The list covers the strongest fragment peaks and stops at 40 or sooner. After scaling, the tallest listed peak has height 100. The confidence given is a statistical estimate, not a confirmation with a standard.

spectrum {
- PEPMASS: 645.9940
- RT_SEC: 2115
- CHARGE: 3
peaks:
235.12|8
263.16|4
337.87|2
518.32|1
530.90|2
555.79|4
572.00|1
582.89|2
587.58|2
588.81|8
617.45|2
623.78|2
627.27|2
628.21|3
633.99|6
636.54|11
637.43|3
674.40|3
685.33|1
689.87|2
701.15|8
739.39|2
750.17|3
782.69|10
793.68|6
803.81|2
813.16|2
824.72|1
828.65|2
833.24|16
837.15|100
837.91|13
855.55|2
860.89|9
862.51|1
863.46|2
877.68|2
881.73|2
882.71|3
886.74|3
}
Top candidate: GDVTYNLIKEEGPAHHR (0.99)
Modified residues: none; Precursor mass error: +0.2 ppm; Explained intensity: 22%; Bonds covered: 7 of 16; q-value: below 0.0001; Protein's organism: Staphylococcus aureus; Measured neutral mass: 1934.960 Da; Order taken from the database: G1-D2, N6-L7, K9-E11, G12-R17
Assignments:
| m/z | ion |
|---|---|
| 530.90 | y9++ |
| 555.79 | y14+++ |
| 587.58 | y10++ |
| 588.81 | y15+++ |
| 674.40 | y6 |
| 701.15 | y12++ |
| 782.69 | y13++ |
| 833.24 | y14++ |
| 882.71 | y15++ |

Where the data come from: The analysed material came from Staphylococcus aureus subsp. aureus str. Newman. Experimental condition: strain: Newman; material: cells; medium: chemically defined medium without methionine; treatment: methionine addition after methionine deprivation; dose: 10 mM methionine; time: 60 min after methionine addition; method: Orbitrap Elite, label-free. Digestion: trypsin. Method used for fragmentation: CID. Fragment m/z values are accurate only to about 0.5.